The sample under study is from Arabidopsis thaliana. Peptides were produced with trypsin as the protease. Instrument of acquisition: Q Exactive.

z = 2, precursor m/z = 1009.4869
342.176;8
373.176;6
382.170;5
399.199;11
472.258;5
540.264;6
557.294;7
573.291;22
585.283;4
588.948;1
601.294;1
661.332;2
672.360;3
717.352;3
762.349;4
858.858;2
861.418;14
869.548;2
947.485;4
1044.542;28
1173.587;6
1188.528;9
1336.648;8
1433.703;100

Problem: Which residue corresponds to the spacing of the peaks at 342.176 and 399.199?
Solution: It works out to 57.023, which fits glycine (G) (residue mass 57.021).

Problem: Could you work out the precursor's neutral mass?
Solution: That works out to 2016.959 Da: (m/z − 1.00728) × 2.

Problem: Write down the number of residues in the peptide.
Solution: A total of 17 residues.

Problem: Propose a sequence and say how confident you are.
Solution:
  NNLGWPYEPFQVPDDVK, probability 0.99

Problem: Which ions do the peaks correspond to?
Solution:
mz,ion
342.176,b3
382.170,b4-NH3
399.199,b4
472.258,internal-PFQV
573.291,y5
585.283,b5
672.360,y6
717.352,y12^2
762.349,internal-PYEPFQ
947.485,y8
1044.542,y9
1173.587,y10
1336.648,y11
1433.703,y12

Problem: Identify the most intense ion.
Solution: m/z 1433.703 is labelled y12, which refers to the last 12 residues (PYEPFQVPDDVK), charge 1+.

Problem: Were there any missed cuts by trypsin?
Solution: None present.

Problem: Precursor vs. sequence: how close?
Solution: By calculation the m/z is 1009.4863, which means an error of +0.5 ppm.

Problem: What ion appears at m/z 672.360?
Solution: That peak, m/z 672.360, is y6: the last 6 residues (VPDDVK), charge 1+.